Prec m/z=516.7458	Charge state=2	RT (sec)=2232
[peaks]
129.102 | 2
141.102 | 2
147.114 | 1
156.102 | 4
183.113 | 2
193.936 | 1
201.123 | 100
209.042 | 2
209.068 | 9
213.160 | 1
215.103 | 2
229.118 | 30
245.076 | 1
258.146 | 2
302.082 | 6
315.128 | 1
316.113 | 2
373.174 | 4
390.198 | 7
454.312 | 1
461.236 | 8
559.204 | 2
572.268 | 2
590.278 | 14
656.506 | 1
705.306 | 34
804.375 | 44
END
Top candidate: DIVDEANEK
Conf.: very high, 99%
PTMs: none; Formula: C42H69N11O19; Precursor mass error: -0.1 ppm; Bonds covered: 6 of 8; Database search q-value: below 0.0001; Protein match: Cell division protein DivIVA (BSQ49_07445, A0A3Q8CYT3); Protein positions: 102-110; Precursor neutral mass: 1031.477 Da
What each peak is: 129.102 -> y1-H2O, 147.114 -> y1, 201.123 -> a2, 213.160 -> int. IV, 215.103 -> int. VD, 229.118 -> b2, 245.076 -> int. DE, 258.146 -> y2-H2O, 315.128 -> int. EAN, 316.113 -> int. DEA, 373.174 -> y3-NH3, 390.198 -> y3, 461.236 -> y4, 572.268 -> y5-H2O, 590.278 -> y5, 705.306 -> y6, 804.375 -> y7

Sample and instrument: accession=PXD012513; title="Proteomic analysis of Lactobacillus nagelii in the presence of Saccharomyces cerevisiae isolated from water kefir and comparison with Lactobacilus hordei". Proteolysis was carried out with trypsin. MS/MS on Q Exactive HF, fragmentation by HCD.